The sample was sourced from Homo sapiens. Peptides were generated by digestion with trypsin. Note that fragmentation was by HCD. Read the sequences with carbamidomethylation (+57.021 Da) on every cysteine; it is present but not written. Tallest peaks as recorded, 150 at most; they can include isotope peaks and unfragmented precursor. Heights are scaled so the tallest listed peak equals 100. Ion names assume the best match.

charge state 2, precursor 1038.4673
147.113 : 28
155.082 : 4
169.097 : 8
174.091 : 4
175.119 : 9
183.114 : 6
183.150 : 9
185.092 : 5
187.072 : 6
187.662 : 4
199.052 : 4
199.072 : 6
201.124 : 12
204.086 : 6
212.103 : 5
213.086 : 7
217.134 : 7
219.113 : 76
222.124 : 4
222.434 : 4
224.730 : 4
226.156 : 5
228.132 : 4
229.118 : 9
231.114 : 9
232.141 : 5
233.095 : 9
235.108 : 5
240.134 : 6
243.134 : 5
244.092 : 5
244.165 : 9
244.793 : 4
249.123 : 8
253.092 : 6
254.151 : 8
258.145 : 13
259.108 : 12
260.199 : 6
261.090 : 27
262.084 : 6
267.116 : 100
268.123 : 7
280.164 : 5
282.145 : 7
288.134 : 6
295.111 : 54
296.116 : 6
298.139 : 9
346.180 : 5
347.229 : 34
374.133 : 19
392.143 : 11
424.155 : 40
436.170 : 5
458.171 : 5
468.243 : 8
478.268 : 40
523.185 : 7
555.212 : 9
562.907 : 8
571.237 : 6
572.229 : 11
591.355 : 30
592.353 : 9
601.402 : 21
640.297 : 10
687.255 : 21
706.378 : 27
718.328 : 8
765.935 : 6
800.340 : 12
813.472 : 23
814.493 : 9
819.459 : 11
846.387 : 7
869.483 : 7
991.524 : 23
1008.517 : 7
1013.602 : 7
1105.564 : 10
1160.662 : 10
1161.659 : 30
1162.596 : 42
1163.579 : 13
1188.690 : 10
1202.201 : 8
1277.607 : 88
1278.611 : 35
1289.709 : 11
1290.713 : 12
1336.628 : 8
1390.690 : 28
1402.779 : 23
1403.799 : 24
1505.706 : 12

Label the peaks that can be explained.
* 147.113 = y_1+
* 183.114 = internal-SL-H2O
* 201.124 = internal-SL
* 229.118 = internal-DL
* 233.095 = internal-ME-CO
* 260.199 = y_2+
* 261.090 = internal-ME
* 267.116 = a_2+
* 295.111 = b_2+
* 296.116 = b_2+ isotope
* 347.229 = y_3+
* 424.155 = b_3+
* 478.268 = y_4+
* 523.185 = internal-MEFD
* 591.355 = y_5+
* 592.353 = y_5+ isotope
* 706.378 = y_6+
* 819.459 = y_7+
* 991.524 = y_9+
* 1105.564 = y_10+
* 1162.596 = y_11+
* 1277.607 = y_12+
* 1278.611 = y_12+ isotope
* 1390.690 = y_13+
* 1505.706 = y_14+

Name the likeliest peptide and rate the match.
YMEFDLN[+0.9840]GNGDIDIMSLK
Est. probability: 90%
Alternative assignments: YMEFDLNGN[+0.9840]GDIDIMSLK, 10%
These differ only in where the modification sits.